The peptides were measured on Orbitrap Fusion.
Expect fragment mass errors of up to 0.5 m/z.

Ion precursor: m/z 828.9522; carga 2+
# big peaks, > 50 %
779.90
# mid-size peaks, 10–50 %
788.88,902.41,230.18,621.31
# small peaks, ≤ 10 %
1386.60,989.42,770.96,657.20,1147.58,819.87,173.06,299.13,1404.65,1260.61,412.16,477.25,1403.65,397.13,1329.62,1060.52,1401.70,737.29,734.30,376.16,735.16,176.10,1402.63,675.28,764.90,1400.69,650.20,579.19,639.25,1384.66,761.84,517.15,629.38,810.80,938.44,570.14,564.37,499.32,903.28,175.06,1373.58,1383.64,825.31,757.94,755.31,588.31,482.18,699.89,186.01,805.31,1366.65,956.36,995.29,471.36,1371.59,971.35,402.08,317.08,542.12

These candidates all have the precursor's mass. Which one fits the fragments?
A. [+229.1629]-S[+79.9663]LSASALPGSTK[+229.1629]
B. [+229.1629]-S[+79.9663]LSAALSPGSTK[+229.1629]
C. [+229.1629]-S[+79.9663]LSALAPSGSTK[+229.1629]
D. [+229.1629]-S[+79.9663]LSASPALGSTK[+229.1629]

D fits best. Per candidate, the matched b and y ions number 11 for A, 10 for B, 10 for C and 13 for D.

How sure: 98%
Explained peaks: 376.16 y1, 397.13 b1, 412.16 b2-H3PO4, 477.25 y2, 482.18 a2, 499.32 b3-H3PO4, 564.37 y3, 570.14 b4-H3PO4, 579.19 b3-H2O, 621.31 y4, 650.20 b4-H2O, 657.20 b5-H3PO4, 734.30 y5, 737.29 b5-H2O, 755.31 b5, 779.90 parent-H3PO4^2, 819.87 parent-H2O^2, 825.31 b7-H3PO4, 902.41 y7, 903.28 y7 M+1, 938.44 b8-H3PO4, 989.42 y8, 1060.52 y9, 1147.58 y10, 1260.61 y11